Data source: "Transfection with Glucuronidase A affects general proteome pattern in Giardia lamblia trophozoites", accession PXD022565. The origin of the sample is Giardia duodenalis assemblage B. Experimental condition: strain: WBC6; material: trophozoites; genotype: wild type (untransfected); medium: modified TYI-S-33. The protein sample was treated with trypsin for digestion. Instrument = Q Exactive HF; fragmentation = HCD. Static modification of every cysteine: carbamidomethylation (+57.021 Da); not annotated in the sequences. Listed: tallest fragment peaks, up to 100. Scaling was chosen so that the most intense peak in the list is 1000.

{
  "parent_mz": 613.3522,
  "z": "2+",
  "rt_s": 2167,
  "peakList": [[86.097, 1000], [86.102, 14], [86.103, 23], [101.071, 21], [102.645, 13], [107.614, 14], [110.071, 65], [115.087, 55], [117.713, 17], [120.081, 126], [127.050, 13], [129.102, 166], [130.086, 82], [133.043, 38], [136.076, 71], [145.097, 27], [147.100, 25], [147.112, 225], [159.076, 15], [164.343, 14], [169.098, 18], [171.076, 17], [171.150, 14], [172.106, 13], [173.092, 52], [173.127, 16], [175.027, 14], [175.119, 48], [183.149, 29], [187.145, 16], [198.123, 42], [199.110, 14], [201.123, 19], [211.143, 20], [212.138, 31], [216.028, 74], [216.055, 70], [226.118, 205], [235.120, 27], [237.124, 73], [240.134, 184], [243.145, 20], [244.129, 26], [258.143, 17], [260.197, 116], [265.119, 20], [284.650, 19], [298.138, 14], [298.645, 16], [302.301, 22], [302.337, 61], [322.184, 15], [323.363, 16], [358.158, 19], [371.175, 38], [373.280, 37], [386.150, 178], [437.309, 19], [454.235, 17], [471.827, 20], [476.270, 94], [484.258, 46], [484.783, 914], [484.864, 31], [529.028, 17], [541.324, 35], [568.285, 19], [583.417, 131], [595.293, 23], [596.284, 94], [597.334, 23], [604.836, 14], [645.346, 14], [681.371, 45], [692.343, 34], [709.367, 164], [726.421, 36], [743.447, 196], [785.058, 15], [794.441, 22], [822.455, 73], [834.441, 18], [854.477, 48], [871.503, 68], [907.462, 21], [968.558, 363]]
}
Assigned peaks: imm(L/I) 86.10; imm(Q) 101.07; b2-H2O 127.05; y1-H2O 129.10; y1-NH3 130.09; imm(C(cam)) 133.04; y1 147.11; int(SI-CO) 173.13; int(IP-CO) 183.15; int(PQ-CO) 198.12; int(SI) 201.12; int(IP) 211.14; int(PQ) 226.12; b3-H2O 240.13; b3 258.14; y2 260.20; int(CPI) 371.18; y3 373.28; int(PQC) 386.15; int(PIII) 437.31; y8-NH3 2+ 476.27; int(CPII) 484.26; y8 2+ 484.78; y9 2+ 541.32; y5 583.42; int(PQCPI) 596.28; parent-NH3 2+ 604.84; int(PQCPII) 709.37; y6-NH3 726.42; y6 743.45; y7-NH3 854.48; y7 871.50; y8 968.56
Likeliest peptide: GSIPQCPIIIK (confidence 50%); else GSLPQCPIIIK (confidence 50%)
The sequence fits with Ile and with Leu.